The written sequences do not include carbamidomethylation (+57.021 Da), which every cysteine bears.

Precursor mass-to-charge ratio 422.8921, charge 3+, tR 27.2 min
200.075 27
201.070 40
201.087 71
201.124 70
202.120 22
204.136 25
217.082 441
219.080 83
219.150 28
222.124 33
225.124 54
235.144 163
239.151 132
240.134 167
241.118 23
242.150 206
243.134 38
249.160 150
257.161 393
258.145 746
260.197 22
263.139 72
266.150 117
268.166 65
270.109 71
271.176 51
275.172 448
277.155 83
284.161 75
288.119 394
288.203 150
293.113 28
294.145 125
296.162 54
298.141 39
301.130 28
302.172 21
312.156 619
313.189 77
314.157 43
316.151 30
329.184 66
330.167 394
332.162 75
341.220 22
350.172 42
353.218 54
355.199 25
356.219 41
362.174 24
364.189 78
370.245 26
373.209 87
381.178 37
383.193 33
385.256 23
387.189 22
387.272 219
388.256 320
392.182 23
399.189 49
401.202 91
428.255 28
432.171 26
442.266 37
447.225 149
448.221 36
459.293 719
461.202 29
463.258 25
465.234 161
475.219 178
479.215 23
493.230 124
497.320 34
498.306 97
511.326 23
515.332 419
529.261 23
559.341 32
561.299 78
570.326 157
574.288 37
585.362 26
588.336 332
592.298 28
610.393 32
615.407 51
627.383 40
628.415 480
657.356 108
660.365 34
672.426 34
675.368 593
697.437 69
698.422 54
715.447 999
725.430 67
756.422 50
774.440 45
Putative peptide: ESLYVSEAIQK
Confidence: near certain, 99%
Alternatives: none
PTMs: none
Elemental formula: C56H91N13O20
Calculated mass: 1265.6503 Da
Bonds covered: 8 of 10
Measured neutral mass: 1265.654 Da
Matched peaks: 201.087 int(EA); 201.124 int(SL); 217.082 b2; 235.144 int(YV-CO); 242.150 int(IQ); 249.160 int(LY-CO); 257.161 y2-H2O; 258.145 y2-NH3; 263.139 int(YV); 270.109 int(SEA-H2O); 275.172 y2; 277.155 int(LY); 288.119 int(SEA); 298.141 int(VSE-H2O); 302.172 a3; 312.156 b3-H2O; 313.189 int(AIQ); 316.151 int(VSE); 329.184 y6-H2O 2+; 330.167 b3; 332.162 int(YVS-H2O); 350.172 int(YVS); 364.189 int(SLY); 370.245 y3-H2O; 387.189 int(VSEA); 388.256 y3; 401.202 int(SEAI); 442.266 y4-NH3; 459.293 y4; 463.258 int(SLYV); 465.234 a4; 475.219 b4-H2O; 479.215 int(YVSE); 493.230 b4; 570.326 y5-H2O; 574.288 b5-H2O; 588.336 y5; 592.298 b5; 657.356 y6-H2O; 675.368 y6; 756.422 y7-H2O; 774.440 y7

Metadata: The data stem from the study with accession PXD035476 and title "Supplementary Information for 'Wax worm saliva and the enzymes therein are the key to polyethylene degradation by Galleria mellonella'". Sampled organism(s): Galleria mellonella. Sample conditions: material: saliva; time: larva; medium: beeswax. For digestion, trypsin was used. Run on Q Exactive HF.